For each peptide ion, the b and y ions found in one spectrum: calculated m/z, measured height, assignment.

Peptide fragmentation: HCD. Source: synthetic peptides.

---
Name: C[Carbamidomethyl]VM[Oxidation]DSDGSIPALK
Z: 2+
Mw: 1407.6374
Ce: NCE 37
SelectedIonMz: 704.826
ions:
  - mz: 147.1128
    intensity: 170
    ann: "y1"
  - mz: 260.1064
    intensity: 170
    ann: "b2"
  - mz: 260.1969
    intensity: 190
    ann: "y2"
  - mz: 331.2340
    intensity: 70
    ann: "y3"
  - mz: 407.1418
    intensity: 100
    ann: "b3"
  - mz: 428.2867
    intensity: 1000
    ann: "y4"
  - mz: 522.1687
    intensity: 30
    ann: "b4"
  - mz: 541.3708
    intensity: 50
    ann: "y5"
  - mz: 609.2007
    intensity: 20
    ann: "b5"
  - mz: 628.4028
    intensity: 20
    ann: "y6"
  - mz: 685.4243
    intensity: 100
    ann: "y7"
  - mz: 724.2277
    intensity: 10
    ann: "b6"
  - mz: 800.4512
    intensity: 40
    ann: "y8"
  - mz: 887.4833
    intensity: 70
    ann: "y9"
  - mz: 1002.5102
    intensity: 60
    ann: "y10"
  - mz: 1149.5457
    intensity: 30
    ann: "y11"

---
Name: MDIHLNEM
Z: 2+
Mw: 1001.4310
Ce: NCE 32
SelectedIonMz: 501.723
ions:
  - mz: 150.0583
    intensity: 1000
    ann: "y1"
  - mz: 247.0747
    intensity: 220
    ann: "b2"
  - mz: 279.1009
    intensity: 50
    ann: "y2"
  - mz: 360.1588
    intensity: 20
    ann: "b3"
  - mz: 362.6760
    intensity: 40
    ann: "b6++"
  - mz: 393.1439
    intensity: 20
    ann: "y3"
  - mz: 427.1973
    intensity: 40
    ann: "b7++"
  - mz: 497.2177
    intensity: 540
    ann: "b4"
  - mz: 610.3018
    intensity: 450
    ann: "b5"
  - mz: 643.2868
    intensity: 150
    ann: "y5"
  - mz: 724.3447
    intensity: 400
    ann: "b6"
  - mz: 756.3709
    intensity: 100
    ann: "y6"
  - mz: 853.3873
    intensity: 420
    ann: "b7"
  - mz: 871.3978
    intensity: 250
    ann: "y7"

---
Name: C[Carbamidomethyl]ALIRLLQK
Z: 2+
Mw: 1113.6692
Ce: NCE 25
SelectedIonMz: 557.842
ions:
  - mz: 147.1128
    intensity: 1000
    ann: "y1"
  - mz: 232.0750
    intensity: 1000
    ann: "b2"
  - mz: 345.1591
    intensity: 500
    ann: "b3"
  - mz: 484.7891
    intensity: 500
    ann: "b8++"
  - mz: 840.5124
    intensity: 1000
    ann: "b7"
  - mz: 968.5710
    intensity: 1000
    ann: "b8"

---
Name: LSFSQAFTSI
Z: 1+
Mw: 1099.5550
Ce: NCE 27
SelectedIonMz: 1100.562
ions:
  - mz: 201.1234
    intensity: 90
    ann: "b2"
  - mz: 348.1918
    intensity: 100
    ann: "b3"
  - mz: 435.2238
    intensity: 140
    ann: "b4"
  - mz: 467.2500
    intensity: 100
    ann: "y4"
  - mz: 563.2824
    intensity: 320
    ann: "b5"
  - mz: 634.3195
    intensity: 1000
    ann: "b6"
  - mz: 666.3457
    intensity: 150
    ann: "y6"
  - mz: 753.3777
    intensity: 290
    ann: "y7"
  - mz: 781.3879
    intensity: 470
    ann: "b7"
  - mz: 882.4356
    intensity: 330
    ann: "b8"
  - mz: 900.4462
    intensity: 90
    ann: "y8"
  - mz: 969.4677
    intensity: 190
    ann: "b9"

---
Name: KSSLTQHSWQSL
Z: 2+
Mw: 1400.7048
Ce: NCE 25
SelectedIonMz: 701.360
ions:
  - mz: 132.1019
    intensity: 30
    ann: "y1"
  - mz: 216.1343
    intensity: 40
    ann: "b2"
  - mz: 219.1339
    intensity: 80
    ann: "y2"
  - mz: 347.1925
    intensity: 150
    ann: "y3"
  - mz: 416.2504
    intensity: 50
    ann: "b4"
  - mz: 435.2274
    intensity: 20
    ann: "b8++"
  - mz: 517.2980
    intensity: 40
    ann: "b5"
  - mz: 528.2671
    intensity: 90
    ann: "b9++"
  - mz: 533.2719
    intensity: 60
    ann: "y4"
  - mz: 592.2964
    intensity: 1000
    ann: "b10++"
  - mz: 620.3038
    intensity: 50
    ann: "y5"
  - mz: 635.8124
    intensity: 590
    ann: "b11++"
  - mz: 645.3566
    intensity: 100
    ann: "b6"
  - mz: 757.3628
    intensity: 140
    ann: "y6"
  - mz: 782.4155
    intensity: 200
    ann: "b7"
  - mz: 869.4476
    intensity: 130
    ann: "b8"
  - mz: 885.4213
    intensity: 40
    ann: "y7"
  - mz: 986.4690
    intensity: 90
    ann: "y8"
  - mz: 1055.5269
    intensity: 190
    ann: "b9"
  - mz: 1099.5531
    intensity: 20
    ann: "y9"
  - mz: 1183.5854
    intensity: 50
    ann: "b10"
  - mz: 1186.5851
    intensity: 50
    ann: "y10"
  - mz: 1273.6172
    intensity: 80
    ann: "y11"

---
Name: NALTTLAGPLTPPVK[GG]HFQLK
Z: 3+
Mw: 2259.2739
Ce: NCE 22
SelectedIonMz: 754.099
ions:
  - mz: 147.1128
    intensity: 30
    ann: "y1"
  - mz: 186.0873
    intensity: 150
    ann: "b2"
  - mz: 299.1714
    intensity: 260
    ann: "b3"
  - mz: 400.2191
    intensity: 150
    ann: "b4"
  - mz: 501.2667
    intensity: 40
    ann: "b5"
  - mz: 604.3510
    intensity: 160
    ann: "y9++"
  - mz: 614.3508
    intensity: 110
    ann: "b6"
  - mz: 685.3879
    intensity: 110
    ann: "b7"
  - mz: 742.4094
    intensity: 180
    ann: "b8"
  - mz: 759.9432
    intensity: 260
    ann: "y12++"
  - mz: 788.4539
    intensity: 1000
    ann: "y13++"
  - mz: 823.9725
    intensity: 870
    ann: "y14++"
  - mz: 880.5145
    intensity: 330
    ann: "y15++"
  - mz: 931.0383
    intensity: 430
    ann: "y16++"
  - mz: 981.5622
    intensity: 930
    ann: "y17++"
  - mz: 1038.1042
    intensity: 250
    ann: "y18++"
  - mz: 1207.6946
    intensity: 150
    ann: "y9"

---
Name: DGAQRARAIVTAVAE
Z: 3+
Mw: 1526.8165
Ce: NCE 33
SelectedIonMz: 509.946
ions:
  - mz: 148.0604
    intensity: 560
    ann: "y1"
  - mz: 219.0975
    intensity: 380
    ann: "y2"
  - mz: 470.2596
    intensity: 10
    ann: "b9++"
  - mz: 519.7938
    intensity: 20
    ann: "b10++"
  - mz: 570.3176
    intensity: 140
    ann: "b11++"
  - mz: 605.8362
    intensity: 1000
    ann: "b12++"
  - mz: 655.3704
    intensity: 820
    ann: "b13++"
  - mz: 690.8890
    intensity: 340
    ann: "b14++"

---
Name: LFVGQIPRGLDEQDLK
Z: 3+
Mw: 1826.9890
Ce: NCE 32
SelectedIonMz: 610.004
ions:
  - mz: 147.1128
    intensity: 100
    ann: "y1"
  - mz: 260.1969
    intensity: 210
    ann: "y2"
  - mz: 261.1598
    intensity: 270
    ann: "b2"
  - mz: 360.2282
    intensity: 10
    ann: "b3"
  - mz: 375.2238
    intensity: 30
    ann: "y3"
  - mz: 503.2824
    intensity: 20
    ann: "y4"
  - mz: 585.8093
    intensity: 80
    ann: "y10++"
  - mz: 632.3250
    intensity: 60
    ann: "y5"
  - mz: 642.3513
    intensity: 40
    ann: "y11++"
  - mz: 706.3806
    intensity: 40
    ann: "y12++"
  - mz: 734.8914
    intensity: 550
    ann: "y13++"
  - mz: 784.4255
    intensity: 1000
    ann: "y14++"
  - mz: 857.9598
    intensity: 280
    ann: "y15++"
  - mz: 1170.6113
    intensity: 60
    ann: "y10"

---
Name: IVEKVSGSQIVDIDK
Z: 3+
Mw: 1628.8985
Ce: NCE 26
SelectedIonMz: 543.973
ions:
  - mz: 147.1128
    intensity: 130
    ann: "y1"
  - mz: 213.1598
    intensity: 478
    ann: "b2"
  - mz: 262.1397
    intensity: 130
    ann: "y2"
  - mz: 295.1632
    intensity: 65
    ann: "y5++"
  - mz: 342.2024
    intensity: 22
    ann: "b3"
  - mz: 351.7053
    intensity: 87
    ann: "y6++"
  - mz: 357.2133
    intensity: 109
    ann: "b7++"
  - mz: 375.2238
    intensity: 152
    ann: "y3"
  - mz: 400.7292
    intensity: 43
    ann: "b8++"
  - mz: 415.7346
    intensity: 65
    ann: "y7++"
  - mz: 459.2505
    intensity: 22
    ann: "y8++"
  - mz: 464.7585
    intensity: 174
    ann: "b9++"
  - mz: 490.2508
    intensity: 370
    ann: "y4"
  - mz: 521.3006
    intensity: 87
    ann: "b10++"
  - mz: 569.3657
    intensity: 43
    ann: "b5"
  - mz: 589.3192
    intensity: 935
    ann: "y5"
  - mz: 644.8590
    intensity: 130
    ann: "y12++"
  - mz: 656.3978
    intensity: 43
    ann: "b6"
  - mz: 702.4033
    intensity: 587
    ann: "y6"
  - mz: 709.3803
    intensity: 1000
    ann: "y13++"
  - mz: 713.4192
    intensity: 43
    ann: "b7"
  - mz: 758.9145
    intensity: 543
    ann: "y14++"
  - mz: 800.4512
    intensity: 87
    ann: "b8"
  - mz: 830.4618
    intensity: 65
    ann: "y7"
  - mz: 928.5098
    intensity: 304
    ann: "b9"
  - mz: 974.5153
    intensity: 43
    ann: "y9"
  - mz: 1041.5939
    intensity: 43
    ann: "b10"
  - mz: 1061.5474
    intensity: 87
    ann: "y10"
  - mz: 1160.6157
    intensity: 65
    ann: "y11"